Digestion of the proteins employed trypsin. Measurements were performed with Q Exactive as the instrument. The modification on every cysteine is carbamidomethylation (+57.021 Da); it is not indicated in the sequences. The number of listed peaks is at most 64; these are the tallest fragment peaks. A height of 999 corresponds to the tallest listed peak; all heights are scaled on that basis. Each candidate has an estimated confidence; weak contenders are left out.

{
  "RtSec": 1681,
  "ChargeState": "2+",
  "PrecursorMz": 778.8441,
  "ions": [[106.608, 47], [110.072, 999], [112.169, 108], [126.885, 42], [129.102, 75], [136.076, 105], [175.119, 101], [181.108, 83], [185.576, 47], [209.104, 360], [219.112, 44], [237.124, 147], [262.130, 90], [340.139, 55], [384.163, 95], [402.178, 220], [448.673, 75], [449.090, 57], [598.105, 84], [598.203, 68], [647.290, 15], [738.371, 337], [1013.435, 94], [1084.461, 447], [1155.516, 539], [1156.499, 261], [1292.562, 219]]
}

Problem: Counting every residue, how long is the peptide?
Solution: A total of 13 residues.

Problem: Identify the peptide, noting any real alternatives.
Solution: TYHAACDSIAYER
Conf.: 0.99
Close rivals: none

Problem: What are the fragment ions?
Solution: y1 = 175.119, y6 = 738.371, y8 = 1013.435, y9 = 1084.461, y10 = 1155.516, y11 = 1292.562, b3 = 402.178, b3-H2O = 384.163, a2 = 237.124, internal HA-CO = 181.108, internal HA = 209.104, Imm-H = 110.072, Imm-Y = 136.076

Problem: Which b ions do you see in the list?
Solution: b3.

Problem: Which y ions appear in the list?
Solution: y1, y6, y8, y9, y10 and y11.